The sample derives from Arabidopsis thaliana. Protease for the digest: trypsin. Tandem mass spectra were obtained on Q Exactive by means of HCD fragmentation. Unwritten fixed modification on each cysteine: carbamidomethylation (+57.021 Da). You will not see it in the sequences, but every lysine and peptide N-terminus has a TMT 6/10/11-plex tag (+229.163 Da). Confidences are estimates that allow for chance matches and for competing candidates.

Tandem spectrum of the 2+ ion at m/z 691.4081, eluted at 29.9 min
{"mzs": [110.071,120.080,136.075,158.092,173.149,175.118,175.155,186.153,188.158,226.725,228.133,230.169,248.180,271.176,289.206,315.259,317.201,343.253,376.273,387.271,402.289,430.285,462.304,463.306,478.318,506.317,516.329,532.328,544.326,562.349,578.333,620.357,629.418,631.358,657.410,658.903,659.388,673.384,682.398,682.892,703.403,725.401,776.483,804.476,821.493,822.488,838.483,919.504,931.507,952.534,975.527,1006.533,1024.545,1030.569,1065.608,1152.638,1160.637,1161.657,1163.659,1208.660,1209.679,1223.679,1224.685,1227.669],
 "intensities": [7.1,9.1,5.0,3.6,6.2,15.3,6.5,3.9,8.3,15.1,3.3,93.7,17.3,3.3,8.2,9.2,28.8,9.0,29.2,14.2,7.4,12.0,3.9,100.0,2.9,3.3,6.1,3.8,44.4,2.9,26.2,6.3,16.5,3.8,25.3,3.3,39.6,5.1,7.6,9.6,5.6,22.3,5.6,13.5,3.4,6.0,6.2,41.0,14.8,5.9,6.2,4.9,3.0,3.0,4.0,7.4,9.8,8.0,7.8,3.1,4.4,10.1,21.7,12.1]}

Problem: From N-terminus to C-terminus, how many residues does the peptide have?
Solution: Its length is 8 residues.

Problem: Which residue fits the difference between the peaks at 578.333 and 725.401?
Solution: Taking the difference yields 147.068, in agreement with phenylalanine (F), residue mass 147.068.

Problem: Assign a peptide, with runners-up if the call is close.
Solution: SLNIFN[+0.9840]SK
Confidence in the match: 0.99

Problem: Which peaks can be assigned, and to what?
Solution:
* 376.273 = y1
* 463.306 = y2
* 578.333 = y3
* 725.401 = y4
* 838.483 = y5
* 952.534 = y6
* 1065.608 = y7
* 317.201 = b1
* 430.285 = b2
* 544.326 = b3
* 657.410 = b4
* 804.476 = b5
* 919.504 = b6
* 1006.533 = b7
* 289.206 = a1
* 402.289 = a2
* 516.329 = a3
* 629.418 = a4
* 776.483 = a5
* 682.398 = p-H2O++
* 682.892 = p-NH3++
* 228.133 = internal LN
* 120.080 = imm. F
* 230.169 = whole tag

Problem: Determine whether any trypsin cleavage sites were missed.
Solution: No site was missed.

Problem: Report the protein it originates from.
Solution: Puromycin-sensitive aminopeptidase (MPA1, Q8H0S9), residues 271 to 278 (not unique: other genes encoding it, 5).